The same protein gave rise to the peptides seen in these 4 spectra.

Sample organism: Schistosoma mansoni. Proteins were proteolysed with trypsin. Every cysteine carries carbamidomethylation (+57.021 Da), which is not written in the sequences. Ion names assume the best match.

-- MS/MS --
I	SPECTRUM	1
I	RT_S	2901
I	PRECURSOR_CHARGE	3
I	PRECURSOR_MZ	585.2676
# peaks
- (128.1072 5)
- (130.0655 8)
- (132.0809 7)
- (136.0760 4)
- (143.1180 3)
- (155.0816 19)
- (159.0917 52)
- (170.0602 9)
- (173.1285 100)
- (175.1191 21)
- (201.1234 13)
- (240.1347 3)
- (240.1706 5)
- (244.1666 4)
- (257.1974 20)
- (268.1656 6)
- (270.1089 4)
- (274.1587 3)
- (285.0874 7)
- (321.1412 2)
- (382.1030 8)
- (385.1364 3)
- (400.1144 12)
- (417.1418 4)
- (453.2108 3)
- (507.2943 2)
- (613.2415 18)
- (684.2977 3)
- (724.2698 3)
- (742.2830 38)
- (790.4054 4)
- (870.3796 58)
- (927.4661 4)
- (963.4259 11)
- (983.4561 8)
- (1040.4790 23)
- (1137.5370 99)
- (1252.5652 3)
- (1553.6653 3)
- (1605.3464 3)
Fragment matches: {"y1": 175.12, "y3": 453.21, "y4": 613.24, "y5": 742.28, "y6": 870.38, "y7": 983.46, "y8": 1040.48, "y9": 1137.54, "y10": 1252.57, "y11++": 684.30, "y12": 1553.67, "b2": 201.12, "y5-H2O": 724.27, "a2": 173.13, "int PG": 155.08, "int PGI": 268.17, "int DPG": 270.11, "int DDPG": 385.14, "int WDD": 417.14, "immonium Y": 136.08, "immonium W": 159.09}
Putative IDs:
1. SLWDDPGIKECYDR 0.99

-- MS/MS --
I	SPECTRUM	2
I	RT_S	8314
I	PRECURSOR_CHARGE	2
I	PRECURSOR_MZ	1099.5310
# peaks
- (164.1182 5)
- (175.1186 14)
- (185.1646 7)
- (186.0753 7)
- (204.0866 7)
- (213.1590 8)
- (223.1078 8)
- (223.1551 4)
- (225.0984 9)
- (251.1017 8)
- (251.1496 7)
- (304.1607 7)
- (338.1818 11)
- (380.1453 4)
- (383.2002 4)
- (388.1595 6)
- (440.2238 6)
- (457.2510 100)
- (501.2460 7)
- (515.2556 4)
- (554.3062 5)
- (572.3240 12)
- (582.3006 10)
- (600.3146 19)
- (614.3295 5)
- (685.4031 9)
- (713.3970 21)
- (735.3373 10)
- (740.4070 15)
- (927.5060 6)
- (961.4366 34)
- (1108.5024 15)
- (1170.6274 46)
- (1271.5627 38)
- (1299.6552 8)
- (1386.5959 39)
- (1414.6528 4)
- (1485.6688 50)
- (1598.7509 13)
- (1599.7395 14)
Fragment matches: {"y1": 175.12, "y4": 457.25, "y6": 735.34, "y8": 961.44, "y9": 1108.50, "y10": 1271.56, "y11": 1386.60, "y12": 1485.67, "y13": 1598.75, "b2": 213.16, "b5": 600.31, "b6": 713.40, "y3-NH3": 383.20, "y4-NH3": 440.22, "b5-H2O": 582.30, "a2": 185.16, "a6": 685.40, "int YS-CO": 223.11, "int HL-CO": 223.16, "int SH": 225.10, "int YS": 251.10, "int HL": 251.15, "int SHL": 338.18, "int YSH": 388.16, "int LYSH": 501.25}
Putative IDs:
1. VLYSHLVDYFPEYDGPQR 0.99

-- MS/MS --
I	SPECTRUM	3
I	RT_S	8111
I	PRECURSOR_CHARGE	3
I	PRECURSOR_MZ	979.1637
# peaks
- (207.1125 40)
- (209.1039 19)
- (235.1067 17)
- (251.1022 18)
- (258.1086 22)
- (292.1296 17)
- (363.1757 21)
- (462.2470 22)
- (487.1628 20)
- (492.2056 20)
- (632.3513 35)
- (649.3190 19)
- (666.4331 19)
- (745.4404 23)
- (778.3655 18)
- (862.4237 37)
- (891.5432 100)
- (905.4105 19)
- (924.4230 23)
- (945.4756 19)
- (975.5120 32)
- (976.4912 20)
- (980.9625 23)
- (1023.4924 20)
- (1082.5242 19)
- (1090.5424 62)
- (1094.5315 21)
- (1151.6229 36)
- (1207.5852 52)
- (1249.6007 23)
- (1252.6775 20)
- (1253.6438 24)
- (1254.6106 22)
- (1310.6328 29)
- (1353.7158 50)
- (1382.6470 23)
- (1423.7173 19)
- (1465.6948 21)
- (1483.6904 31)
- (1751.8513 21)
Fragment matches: {"y6": 666.43, "y8": 891.54, "y10": 1151.62, "y11": 1252.68, "y12": 1353.72, "b2": 235.11, "b3": 292.13, "b5": 492.21, "b8": 862.42, "b9": 975.51, "b10": 1090.54, "b12": 1382.65, "b13": 1483.69, "y25-H2O++": 1423.72, "b13-H2O": 1465.69, "a2": 207.11, "int GEA": 258.11, "int PQH": 363.18, "int PQHV": 462.25, "int PQHVVA": 632.35}
Putative IDs:
1. AYGEAIKEIDYETVTTMEPQHVVAIK 0.99

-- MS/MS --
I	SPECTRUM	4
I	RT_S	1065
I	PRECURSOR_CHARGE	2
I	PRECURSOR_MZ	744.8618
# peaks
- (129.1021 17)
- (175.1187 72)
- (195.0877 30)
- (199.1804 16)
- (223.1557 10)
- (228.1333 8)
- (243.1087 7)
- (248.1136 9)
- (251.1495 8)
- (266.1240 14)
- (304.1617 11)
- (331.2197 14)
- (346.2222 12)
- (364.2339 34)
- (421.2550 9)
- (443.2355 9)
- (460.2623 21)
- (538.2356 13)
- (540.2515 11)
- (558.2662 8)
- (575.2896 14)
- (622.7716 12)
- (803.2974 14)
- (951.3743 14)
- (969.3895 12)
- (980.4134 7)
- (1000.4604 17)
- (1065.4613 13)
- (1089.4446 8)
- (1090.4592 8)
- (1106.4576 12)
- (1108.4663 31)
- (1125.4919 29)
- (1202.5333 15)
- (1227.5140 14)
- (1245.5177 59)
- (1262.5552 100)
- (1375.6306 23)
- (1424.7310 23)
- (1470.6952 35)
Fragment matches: {"y1": 175.12, "y2": 331.22, "y3": 460.26, "y4": 575.29, "y10": 1125.49, "y11": 1262.56, "y12": 1375.63, "b3": 364.23, "b4": 421.26, "y3-NH3": 443.24, "y4-NH3": 558.27, "y8-NH3": 980.41, "y10-NH3": 1108.47, "y11-NH3": 1245.52, "y11-H2O++": 622.77, "b3-H2O": 346.22, "a2": 199.18, "int HG": 195.09, "int IH-CO": 223.16, "int IH": 251.15, "int HGA": 266.12}
Putative IDs:
1. IIHGAGYSDDERR 0.99

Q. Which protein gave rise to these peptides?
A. Guanine nucleotide-binding protein subunit alpha (G4V734).

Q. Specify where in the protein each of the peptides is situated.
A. IIHGAGYSDDERR (55-67), AYGEAIKEIDYETVTTMEPQHVVAIK (102-127), SLWDDPGIKECYDR (128-141), VLYSHLVDYFPEYDGPQR (277-294).

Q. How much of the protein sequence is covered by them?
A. covered=71; length=353 residues; coverage=20%